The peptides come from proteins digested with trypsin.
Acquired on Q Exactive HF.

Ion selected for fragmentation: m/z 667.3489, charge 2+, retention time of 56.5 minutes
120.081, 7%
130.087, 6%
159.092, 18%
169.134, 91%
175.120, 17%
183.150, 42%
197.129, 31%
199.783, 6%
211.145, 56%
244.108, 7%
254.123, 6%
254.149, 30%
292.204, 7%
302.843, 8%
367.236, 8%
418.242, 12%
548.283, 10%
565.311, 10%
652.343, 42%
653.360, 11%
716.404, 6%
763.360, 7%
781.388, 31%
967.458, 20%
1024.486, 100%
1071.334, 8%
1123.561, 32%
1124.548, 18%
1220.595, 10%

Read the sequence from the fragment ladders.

Precursor: m/z 667.3489; charge: 2+; neutral mass: 1332.683 Da.

y ions, from the C-terminus, starting at water plus a proton (19.018):
y1 175.120: +156.102 = R
y(n) 418.242: +243.122 = perhaps D + K, or R + S (order unknown)
y(n) 565.311: +147.069 = F
y(n) 652.343: +87.032 = S
y(n) 781.388: +129.045 = E
y(n) 967.458: +186.070 = W
y(n) 1024.486: +57.028 = G
y(n) 1123.561: +99.075 = V
y(n) 1220.595: +97.034 = P
The gap from the last y ion to the whole peptide (MH+) is 113.10, which corresponds to L/I

b-ion ladder, read starting at the N-terminus, from a single proton (1.007):
b2 211.145: +210.138 = perhaps L/I + P (order unknown)
b(n) 367.236: +156.091 = perhaps R, or G + V (order unknown)

Combined: LPVGWESF[243.122]R. These steps give only the mass of each gap. Mass does not tell L from I, so L stands for either.

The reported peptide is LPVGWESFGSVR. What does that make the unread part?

The gap of 243.122 is GSV, calculated 243.122.
The whole peptide comes to 1332.683 Da, against 1332.683 measured.

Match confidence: 0.99
Fragment matches:
y9	1024.486
internal PV-CO	169.134
b2	211.145
y6	652.343
a2	183.150
y10	1123.561
y7	781.388
internal PV	197.129
internal PVG	254.149
y8	967.458
imm W	159.092
y1	175.120
y4	418.242
y5	565.311
y11	1220.595
y5-NH3	548.283
b4	367.236
imm F	120.081
internal GW	244.108
b3-H2O	292.204